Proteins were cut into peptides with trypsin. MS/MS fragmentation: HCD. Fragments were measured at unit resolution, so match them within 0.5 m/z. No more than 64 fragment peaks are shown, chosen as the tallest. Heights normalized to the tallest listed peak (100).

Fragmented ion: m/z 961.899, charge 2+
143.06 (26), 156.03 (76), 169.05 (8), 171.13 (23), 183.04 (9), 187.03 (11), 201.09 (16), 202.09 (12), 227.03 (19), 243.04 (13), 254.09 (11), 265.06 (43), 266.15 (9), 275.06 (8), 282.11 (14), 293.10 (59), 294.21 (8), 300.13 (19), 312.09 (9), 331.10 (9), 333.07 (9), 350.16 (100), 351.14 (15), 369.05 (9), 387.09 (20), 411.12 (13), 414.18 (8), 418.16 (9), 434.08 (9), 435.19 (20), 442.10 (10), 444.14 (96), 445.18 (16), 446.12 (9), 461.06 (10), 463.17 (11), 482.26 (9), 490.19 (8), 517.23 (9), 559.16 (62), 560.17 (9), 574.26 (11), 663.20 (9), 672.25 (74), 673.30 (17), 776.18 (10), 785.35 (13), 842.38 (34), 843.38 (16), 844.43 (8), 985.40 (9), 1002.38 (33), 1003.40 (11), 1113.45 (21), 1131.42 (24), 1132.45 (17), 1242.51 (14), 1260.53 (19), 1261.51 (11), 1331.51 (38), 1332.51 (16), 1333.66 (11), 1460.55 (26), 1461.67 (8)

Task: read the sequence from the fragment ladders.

Precursor: m/z 961.899; charge: 2+; neutral mass: 1921.783 Da.

y ladder (C-terminus first), start = water + proton (19.018):
y1 156.03: +137.01 = H
y2 227.03: +71.00 = A
y3 387.09: +160.06 = C(+57.02)
y4 444.14: +57.05 = G
y5 559.16: +115.02 = D
y6 672.25: +113.09 = L/I
y7 785.35: +113.10 = L/I
y8 842.38: +57.03 = G
y9 1002.38: +160.00 = C(+57.02)
y10 1131.42: +129.04 = E
y11 1260.53: +129.11 = E
y12 1331.51: +70.98 = A
y13 1460.55: +129.04 = E
Gap from the last y ion to MH+: 462.24 = an unread stretch

Here is the b series, read from the N-terminus and starting from a proton (1.007):
b2 293.10: +292.09 = a gap, perhaps E + Y
b3 350.16: +57.06 = G
b4 463.17: +113.01 = L/I
b6 663.20: +200.03 = a gap, perhaps A + E, or L/I + S, or T + V

That gives [292.09]GLEAEEC[Carbamidomethyl]GLLDGC[Carbamidomethyl]AH; these steps do not settle the rest. L is written for L/I.

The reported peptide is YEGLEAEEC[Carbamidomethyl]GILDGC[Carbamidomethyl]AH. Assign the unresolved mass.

The gap of 292.09 is YE, calculated 292.106.
Calculated mass 1921.782 Da; observed 1921.783 Da.

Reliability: firm, 99%
Annotated peaks: y1 156.03 | y2 227.03 | y3 387.09 | y4 444.14 | y5 559.16 | y6 672.25 | y7 785.35 | y8 842.38 | y9 1002.38 | y10 1131.42 | y11 1260.53 | y12 1331.51 | y13 1460.55 | b2 293.10 | b3 350.16 | b4 463.17 | b6 663.20 | y3-H2O 369.05 | y10-H2O 1113.45 | y11-H2O 1242.51 | b2-H2O 275.06 | b5-H2O 574.26 | a2 265.06 | a4 435.19 | b3 iso1 351.14 | y5 iso1 560.17 | y6 iso1 673.30 | y8 iso1 843.38 | y9 iso1 1003.40 | y10 iso1 1132.45 | y11 iso1 1261.51 | y12 iso1 1332.51 | y13 iso1 1461.67